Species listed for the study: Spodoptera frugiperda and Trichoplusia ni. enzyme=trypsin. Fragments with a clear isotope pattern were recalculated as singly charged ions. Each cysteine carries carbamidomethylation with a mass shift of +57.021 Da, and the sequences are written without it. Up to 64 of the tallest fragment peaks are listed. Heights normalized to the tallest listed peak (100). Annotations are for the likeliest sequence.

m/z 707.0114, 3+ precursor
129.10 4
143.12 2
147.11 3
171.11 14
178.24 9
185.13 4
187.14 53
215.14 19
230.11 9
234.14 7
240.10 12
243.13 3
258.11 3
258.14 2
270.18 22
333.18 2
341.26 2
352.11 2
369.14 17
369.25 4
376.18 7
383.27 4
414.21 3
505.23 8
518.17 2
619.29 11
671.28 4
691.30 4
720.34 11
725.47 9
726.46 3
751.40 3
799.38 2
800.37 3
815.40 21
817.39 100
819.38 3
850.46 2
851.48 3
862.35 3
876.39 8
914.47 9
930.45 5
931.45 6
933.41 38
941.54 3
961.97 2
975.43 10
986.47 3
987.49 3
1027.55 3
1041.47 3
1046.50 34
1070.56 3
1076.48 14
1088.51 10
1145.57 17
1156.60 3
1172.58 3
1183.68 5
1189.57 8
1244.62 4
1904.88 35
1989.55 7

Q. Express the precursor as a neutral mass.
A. Using (m/z − 1.00728) × 3, the mass is 2118.012 Da.

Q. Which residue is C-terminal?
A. Residue: lysine (K).

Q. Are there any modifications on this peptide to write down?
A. No, none to report.

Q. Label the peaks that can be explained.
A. y1 (147.11), y3 (376.18), y5 (619.29), y6 (720.34), y7 (817.39), y17 (1904.88), b2 (215.14), b10 (1076.48), b11 (1189.57), y1-H2O (129.10), y7-H2O (799.38), y7-NH3 (800.37), a2 (187.14), int. EL (243.13), int. PTGWND (671.28)

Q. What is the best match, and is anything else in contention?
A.
  TLSGDEEKSELLPTGWNDK, probability 99%

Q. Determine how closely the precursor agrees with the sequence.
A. From the calculated m/z, 707.0112, an error of +0.3 ppm follows.

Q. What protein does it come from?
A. Proteasome inhibitor PI31 subunit (LOC118282034, A0A2H1WYP4, Spodoptera frugiperda), residues 49 to 67; it is shared, with other genes numbering 1.